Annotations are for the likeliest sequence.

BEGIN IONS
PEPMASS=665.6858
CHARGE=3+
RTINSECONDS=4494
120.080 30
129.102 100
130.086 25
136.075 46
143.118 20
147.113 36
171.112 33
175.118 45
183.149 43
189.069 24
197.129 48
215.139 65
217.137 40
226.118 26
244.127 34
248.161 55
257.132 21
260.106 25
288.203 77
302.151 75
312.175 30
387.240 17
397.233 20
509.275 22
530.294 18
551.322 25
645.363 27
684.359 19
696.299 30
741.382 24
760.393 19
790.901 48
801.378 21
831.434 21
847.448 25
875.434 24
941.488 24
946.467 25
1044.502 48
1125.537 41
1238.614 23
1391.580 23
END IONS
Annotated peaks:
  120.080 immonium F
  129.102 y1-H2O
  130.086 y1-NH3
  143.118 a2
  147.113 y1
  171.112 b2
  248.161 y2
  302.151 b3
  397.233 b4-H2O
  551.322 y5
  741.382 y13++
  790.901 y14++
  847.448 y15++
  941.488 y17++
  1125.537 y10
  1238.614 y11
Sequence: LGMIVDKIDTDKDGFVTK, probability 99%
PTMs: none; Elemental formula: C88H147N21O29S; Explained intensity: 42%; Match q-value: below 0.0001; From protein: Calumenin (Calu, A6IEC6); Residues: 73-90; Neutral mass: 1994.036 Da

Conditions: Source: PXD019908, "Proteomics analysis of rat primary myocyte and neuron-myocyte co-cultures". Species of origin: Rattus norvegicus. For digestion, trypsin was used. For these measurements the instrument was Q Exactive.